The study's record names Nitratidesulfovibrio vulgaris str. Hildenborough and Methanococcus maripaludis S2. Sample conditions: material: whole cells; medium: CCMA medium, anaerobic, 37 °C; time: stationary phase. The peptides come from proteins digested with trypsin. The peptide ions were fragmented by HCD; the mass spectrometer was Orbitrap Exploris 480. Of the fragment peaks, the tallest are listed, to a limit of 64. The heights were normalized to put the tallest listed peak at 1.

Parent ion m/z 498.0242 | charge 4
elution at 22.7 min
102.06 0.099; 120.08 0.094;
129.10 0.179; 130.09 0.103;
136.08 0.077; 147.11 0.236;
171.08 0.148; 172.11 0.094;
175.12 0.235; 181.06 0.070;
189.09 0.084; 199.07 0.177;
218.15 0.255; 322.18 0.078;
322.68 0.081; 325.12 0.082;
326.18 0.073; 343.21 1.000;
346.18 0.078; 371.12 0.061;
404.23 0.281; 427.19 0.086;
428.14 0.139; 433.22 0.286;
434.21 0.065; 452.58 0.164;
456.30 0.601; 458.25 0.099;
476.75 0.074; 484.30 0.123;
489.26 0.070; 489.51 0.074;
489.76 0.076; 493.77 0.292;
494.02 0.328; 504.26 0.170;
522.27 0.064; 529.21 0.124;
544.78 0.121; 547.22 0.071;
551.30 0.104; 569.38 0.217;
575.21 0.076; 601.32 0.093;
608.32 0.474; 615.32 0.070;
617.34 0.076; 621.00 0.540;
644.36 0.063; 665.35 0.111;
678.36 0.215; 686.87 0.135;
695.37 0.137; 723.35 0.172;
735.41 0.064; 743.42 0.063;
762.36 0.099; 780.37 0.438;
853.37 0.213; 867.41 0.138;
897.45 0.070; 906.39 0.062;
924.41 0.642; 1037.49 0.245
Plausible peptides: {"KFRLDQIAREDIASGNR": "secure"}
Mods: none
Calculated mass: 1988.0552 Da
Error: +6.3 ppm
Explained intensity: 28%
Backbone bonds with an ion: 9 of 16
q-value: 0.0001
From protein: Glutamate synthase domain-containing protein (DVU_0671, Q72EA7)
Protein positions: 504-520
Fragment annotation:
102.06 0.099 [immonium E]; 120.08 0.094 [immonium F];
129.10 0.179 [?]; 130.09 0.103 [?];
136.08 0.077 [?]; 147.11 0.236 [?];
171.08 0.148 [?]; 172.11 0.094 [?];
175.12 0.235 [y1]; 181.06 0.070 [?];
189.09 0.084 [?]; 199.07 0.177 [?];
218.15 0.255 [?]; 322.18 0.078 [b5-NH3++];
322.68 0.081 [?]; 325.12 0.082 [?];
326.18 0.073 [?]; 343.21 1.000 [?];
346.18 0.078 [y3]; 371.12 0.061 [?];
404.23 0.281 [?]; 427.19 0.086 [?];
428.14 0.139 [?]; 433.22 0.286 [y4];
434.21 0.065 [?]; 452.58 0.164 [?];
456.30 0.601 [?]; 458.25 0.099 [b11+++];
476.75 0.074 [?]; 484.30 0.123 [?];
489.26 0.070 [?]; 489.51 0.074 [?];
489.76 0.076 [?]; 493.77 0.292 [precursor-NH3++++];
494.02 0.328 [precursor-NH3++++ isotope]; 504.26 0.170 [y5];
522.27 0.064 [?]; 529.21 0.124 [?];
544.78 0.121 [y10++]; 547.22 0.071 [?];
551.30 0.104 [?]; 569.38 0.217 [?];
575.21 0.076 [?]; 601.32 0.093 [y11++];
608.32 0.474 [?]; 615.32 0.070 [?];
617.34 0.076 [y6]; 621.00 0.540 [y16+++];
644.36 0.063 [?]; 665.35 0.111 [y12++];
678.36 0.215 [b11-NH3++]; 686.87 0.135 [b11++];
695.37 0.137 [?]; 723.35 0.172 [?];
735.41 0.064 [?]; 743.42 0.063 [b12++];
762.36 0.099 [?]; 780.37 0.438 [?];
853.37 0.213 [?]; 867.41 0.138 [?];
897.45 0.070 [?]; 906.39 0.062 [?];
924.41 0.642 [?]; 1037.49 0.245 [?]
Probably mixed in: ESGDGFWAK/2 at m/z 498.73, with y1 147.11, y2 218.15, y3 404.23, y4 551.30, y5 608.32, y6 723.35, y7 780.37, y8 867.41